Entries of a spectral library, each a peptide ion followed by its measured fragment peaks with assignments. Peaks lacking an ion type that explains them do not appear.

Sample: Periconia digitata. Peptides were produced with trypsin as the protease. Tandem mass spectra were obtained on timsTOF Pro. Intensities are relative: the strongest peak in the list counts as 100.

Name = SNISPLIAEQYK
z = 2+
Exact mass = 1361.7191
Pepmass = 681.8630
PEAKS
productMz 315.162 | intensity 4 | annotation b3
productMz 384.189 | intensity 2 | annotation b4-H2O
productMz 385.172 | intensity 5 | annotation b4-NH3
productMz 402.196 | intensity 3 | annotation b4
productMz 438.231 | intensity 3 | annotation y3
productMz 499.246 | intensity 2 | annotation b5
productMz 567.270 | intensity 7 | annotation y4
productMz 581.323 | intensity 4 | annotation y10++
productMz 612.332 | intensity 3 | annotation b6
productMz 638.310 | intensity 14 | annotation y5
productMz 708.384 | intensity 7 | annotation b7-NH3
productMz 725.416 | intensity 4 | annotation b7
productMz 751.391 | intensity 11 | annotation y6
productMz 779.427 | intensity 9 | annotation b8-NH3
productMz 864.476 | intensity 8 | annotation y7
productMz 961.531 | intensity 100 | annotation y8
productMz 1048.566 | intensity 41 | annotation y9
productMz 1161.644 | intensity 8 | annotation y10
//
Estimated probability: 0.99

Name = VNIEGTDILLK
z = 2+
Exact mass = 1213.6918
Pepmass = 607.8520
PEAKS
productMz 214.114 | intensity 2 | annotation b2
productMz 260.192 | intensity 2 | annotation y2
productMz 299.203 | intensity 2 | annotation a3
productMz 327.198 | intensity 4 | annotation b3
productMz 357.176 | intensity 2 | annotation int NIE
productMz 373.276 | intensity 2 | annotation y3
productMz 456.239 | intensity 5 | annotation b4
productMz 486.361 | intensity 5 | annotation y4
productMz 495.250 | intensity 4 | annotation b5-H2O
productMz 549.807 | intensity 2 | annotation y10-NH3++
productMz 601.386 | intensity 5 | annotation y5
productMz 702.434 | intensity 9 | annotation y6
productMz 759.457 | intensity 88 | annotation y7
productMz 824.418 | intensity 3 | annotation b8-H2O
productMz 842.415 | intensity 2 | annotation b8
productMz 870.486 | intensity 15 | annotation y8-H2O
productMz 888.497 | intensity 100 | annotation y8
productMz 1001.581 | intensity 54 | annotation y9
productMz 1098.601 | intensity 4 | annotation y10-NH3
productMz 1115.625 | intensity 25 | annotation y10
//
Estimated probability: 0.99

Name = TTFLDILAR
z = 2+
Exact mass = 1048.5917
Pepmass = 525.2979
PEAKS
productMz 342.210 | intensity 2 | annotation y3-NH3
productMz 359.239 | intensity 3 | annotation y3
productMz 472.321 | intensity 9 | annotation y4
productMz 516.292 | intensity 1 | annotation parent-H2O++
productMz 570.318 | intensity 1 | annotation y5-NH3
productMz 587.347 | intensity 40 | annotation y5
productMz 700.430 | intensity 59 | annotation y6
productMz 847.499 | intensity 100 | annotation y7
productMz 930.535 | intensity 1 | annotation y8-H2O
productMz 948.542 | intensity 2 | annotation y8
//
Estimated probability: 0.99

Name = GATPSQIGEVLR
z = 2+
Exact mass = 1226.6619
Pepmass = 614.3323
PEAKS
productMz 313.145 | intensity 2 | annotation int PSQ
productMz 396.186 | intensity 1 | annotation b5-H2O
productMz 573.330 | intensity 19 | annotation y5
productMz 637.326 | intensity 1 | annotation b7-H2O
productMz 655.335 | intensity 2 | annotation b7
productMz 686.413 | intensity 14 | annotation y6
productMz 814.469 | intensity 8 | annotation y7
productMz 901.505 | intensity 15 | annotation y8
productMz 980.546 | intensity 4 | annotation y9-H2O
productMz 981.528 | intensity 1 | annotation y9-NH3
productMz 998.555 | intensity 100 | annotation y9
productMz 1081.586 | intensity 20 | annotation y10-H2O
productMz 1099.605 | intensity 23 | annotation y10
//
Estimated probability: 0.99

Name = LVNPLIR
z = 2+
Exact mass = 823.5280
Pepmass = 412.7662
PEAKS
productMz 384.256 | intensity 1 | annotation y3-NH3
productMz 401.285 | intensity 4 | annotation y3
productMz 481.316 | intensity 9 | annotation y4-NH3
productMz 498.335 | intensity 49 | annotation y4
productMz 595.348 | intensity 12 | annotation y5-NH3
productMz 612.376 | intensity 100 | annotation y5
productMz 711.446 | intensity 26 | annotation y6
//
Estimated probability: 0.99